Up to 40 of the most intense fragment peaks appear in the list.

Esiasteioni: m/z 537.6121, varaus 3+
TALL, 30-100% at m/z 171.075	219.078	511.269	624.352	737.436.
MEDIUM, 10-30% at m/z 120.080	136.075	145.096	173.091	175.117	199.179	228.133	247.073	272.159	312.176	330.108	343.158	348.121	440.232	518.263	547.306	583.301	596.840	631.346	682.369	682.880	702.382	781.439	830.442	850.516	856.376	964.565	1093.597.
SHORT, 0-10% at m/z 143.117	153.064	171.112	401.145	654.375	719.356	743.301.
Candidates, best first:
  DMTAVENLLIAQHR (0.90)
PTMs: none
Elemental formula: C68H115N21O22S
Calculated monoisotopic mass: 1609.8246 Da
Precursor mass error: -6.3 ppm
Explained intensity: 70%
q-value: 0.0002
Labelled peaks: int AV-CO (143.117); int TA-CO (145.096); int AV (171.112); int TA (173.091); y1 (175.117); a2 (219.078); int NL (228.133); b2 (247.073); int TAV (272.159); y2 (312.176); b3-H2O (330.108); int VEN (343.158); b3 (348.121); b4-H2O (401.145); y3 (440.232); y4 (511.269); y9++ (547.306); y10++ (596.840); y5 (624.352); y12++ (682.880); y6 (737.436); b7-H2O (743.301); y7 (850.516); b8-H2O (856.376); y8 (964.565); y9 (1093.597)

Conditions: The sample was digested using trypsin. The measurements used Orbitrap Exploris 480 as the mass spectrometer and HCD for fragmentation.